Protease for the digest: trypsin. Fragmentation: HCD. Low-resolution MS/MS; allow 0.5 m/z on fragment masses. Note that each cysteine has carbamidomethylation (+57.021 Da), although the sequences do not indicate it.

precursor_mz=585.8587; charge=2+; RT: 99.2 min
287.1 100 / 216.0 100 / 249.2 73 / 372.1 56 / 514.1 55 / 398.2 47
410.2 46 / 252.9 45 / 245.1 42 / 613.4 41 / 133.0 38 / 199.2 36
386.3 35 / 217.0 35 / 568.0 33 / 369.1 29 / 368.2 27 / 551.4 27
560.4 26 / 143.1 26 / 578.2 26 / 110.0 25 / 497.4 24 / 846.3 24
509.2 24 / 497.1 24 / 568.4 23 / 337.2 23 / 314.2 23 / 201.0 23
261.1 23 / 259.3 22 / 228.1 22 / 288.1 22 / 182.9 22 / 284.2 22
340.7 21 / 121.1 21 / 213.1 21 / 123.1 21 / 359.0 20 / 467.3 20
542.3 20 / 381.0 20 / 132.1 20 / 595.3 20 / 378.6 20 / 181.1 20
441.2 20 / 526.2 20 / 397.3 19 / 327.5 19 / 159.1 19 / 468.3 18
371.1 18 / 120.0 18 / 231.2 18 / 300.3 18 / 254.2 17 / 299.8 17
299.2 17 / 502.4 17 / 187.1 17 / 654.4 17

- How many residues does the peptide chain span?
  12 residues in total.

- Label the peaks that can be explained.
  132.1 -> y1+; 245.1 -> y2+; 216.0 -> b2+; 287.1 -> b3+; 386.3 -> b4+; 514.1 -> b6+; 613.4 -> b7+; 368.2 -> b4-H2O+; 369.1 -> b4-NH3+; 595.3 -> b7-H2O+

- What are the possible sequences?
  SQAVGAVLSLLL - secure

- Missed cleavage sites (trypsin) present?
  Zero.

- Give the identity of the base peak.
  Identity of m/z 287.1: b3+ - the first 3 residues (SQA), charge 1+.

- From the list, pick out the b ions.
  b2, b3, b4, b6 and b7.